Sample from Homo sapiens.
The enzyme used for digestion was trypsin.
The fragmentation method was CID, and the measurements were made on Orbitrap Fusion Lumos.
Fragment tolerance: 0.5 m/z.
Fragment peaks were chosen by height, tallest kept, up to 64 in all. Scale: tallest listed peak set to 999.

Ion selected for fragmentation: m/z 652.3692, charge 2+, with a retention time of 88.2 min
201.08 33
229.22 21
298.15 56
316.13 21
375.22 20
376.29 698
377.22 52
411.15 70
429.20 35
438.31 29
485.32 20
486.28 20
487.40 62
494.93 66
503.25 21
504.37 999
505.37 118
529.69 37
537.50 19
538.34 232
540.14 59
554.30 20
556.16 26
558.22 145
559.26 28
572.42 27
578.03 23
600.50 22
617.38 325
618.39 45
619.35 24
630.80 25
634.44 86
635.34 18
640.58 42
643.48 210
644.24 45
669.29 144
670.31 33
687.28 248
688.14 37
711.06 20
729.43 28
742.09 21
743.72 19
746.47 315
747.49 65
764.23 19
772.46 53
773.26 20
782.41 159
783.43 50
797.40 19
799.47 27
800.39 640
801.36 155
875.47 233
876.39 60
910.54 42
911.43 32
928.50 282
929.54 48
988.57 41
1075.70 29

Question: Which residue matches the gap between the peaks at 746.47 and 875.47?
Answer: The gap is 129.00, which matches glutamate (E), residue mass 129.04.

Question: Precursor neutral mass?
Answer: 1302.724 Da, from (m/z − 1.00728) × 2.

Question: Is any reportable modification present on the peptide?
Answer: Yes. Modification(s): a TMT 6/10/11-plex tag on K9.

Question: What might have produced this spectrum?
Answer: DLSLEEIQK[TMT6plex]
ID confidence: very high

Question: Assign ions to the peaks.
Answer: 504.37 y2 | 376.29 y1 | 800.39 b7 | 617.38 y3 | 746.47 y4 | 928.50 b8 | 687.28 b6 | 875.47 y5 | 538.34 y7++ | 643.48 precursor-H2O++ | 782.41 b7-H2O | 801.36 b7 M+1 | 558.22 b5 | 669.29 b6-H2O | 505.37 y2 M+1 | 411.15 b4-H2O | 494.93 y6++ | 747.49 y4 M+1 | 876.39 y5 M+1 | 298.15 b3-H2O | 377.22 y1 M+1 | 783.43 b7-H2O M+1 | 929.54 b8 M+1 | 618.39 y3 M+1 | 910.54 b8-H2O | 988.57 y6 | 688.14 b6 M+1 | 429.20 b4 | 670.31 b6-H2O M+1 | 201.08 a2 | 438.31 y5++ | 1075.70 y7 | 729.43 y4-NH3 | 559.26 b5 M+1 | 316.13 b3 | 229.22 b2

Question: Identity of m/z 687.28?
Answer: Peak at m/z 687.28, assigned b6: the first 6 residues (DLSLEE), charge 1+.